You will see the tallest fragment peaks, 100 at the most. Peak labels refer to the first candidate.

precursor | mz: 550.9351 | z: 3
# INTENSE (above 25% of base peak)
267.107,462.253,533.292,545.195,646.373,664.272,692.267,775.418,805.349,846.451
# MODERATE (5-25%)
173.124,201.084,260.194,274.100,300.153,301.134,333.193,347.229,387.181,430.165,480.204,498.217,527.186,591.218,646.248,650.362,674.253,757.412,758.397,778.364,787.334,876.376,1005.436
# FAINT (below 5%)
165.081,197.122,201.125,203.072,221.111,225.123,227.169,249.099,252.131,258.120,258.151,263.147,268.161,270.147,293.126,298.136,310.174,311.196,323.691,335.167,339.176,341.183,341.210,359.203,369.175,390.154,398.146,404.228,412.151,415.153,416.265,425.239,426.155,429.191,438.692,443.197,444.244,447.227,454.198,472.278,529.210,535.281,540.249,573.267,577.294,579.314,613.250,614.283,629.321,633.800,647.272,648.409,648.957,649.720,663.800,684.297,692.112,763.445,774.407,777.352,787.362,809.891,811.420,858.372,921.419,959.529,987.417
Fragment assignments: 260.194 [y2 +LK]; 347.229 [y3 +S]; 462.253 [y4 +D]; 533.292 [y5 +A]; 646.373 [y6 +L]; 323.691 [y6 2+]; 775.418 [y7 +E]; 846.451 [y8 +A]; 959.529 [y9 +L]; 267.107 [b2 +EH]; 430.165 [b3 +Y]; 545.195 [b4 +D]; 692.267 [b5 +F]; 805.349 [b6 +L]; 876.376 [b7 +A]; 438.692 [b7 2+]; 1005.436 [b8 +E]; 444.244 [y4-H2O]; 757.412 [y7-H2O]; 758.397 [y7-NH3]; 249.099 [b2-H2O]; 412.151 [b3-H2O]; 527.186 [b4-H2O]; 674.253 [b5-H2O]; 787.334 [b6-H2O]; 858.372 [b7-H2O]; 987.417 [b8-H2O]; 664.272 [a5]; 777.352 [a6]; 201.084 [int(AE)]; 274.100 [int(ADS)]; 300.153 [int(LAD)]
Call: EHYDFLAELADSLK
Estimated probability: 99%
Elemental formula: C75H111N17O25
Calculated monoisotopic mass: 1649.7937 Da
Intensity explained: 73%
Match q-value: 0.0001
Organism: Rattus norvegicus
Neutral mass: 1649.783 Da

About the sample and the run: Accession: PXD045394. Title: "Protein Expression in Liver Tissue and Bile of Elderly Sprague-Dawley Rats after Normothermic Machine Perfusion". The sample was sourced from Rattus norvegicus. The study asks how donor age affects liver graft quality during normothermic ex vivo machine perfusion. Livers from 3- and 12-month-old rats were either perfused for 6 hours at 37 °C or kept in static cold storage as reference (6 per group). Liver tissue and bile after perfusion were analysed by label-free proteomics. Sample details: strain: Sprague-Dawley; material: liver tissue. The proteins underwent trypsin digestion. Instrument of acquisition: impact II.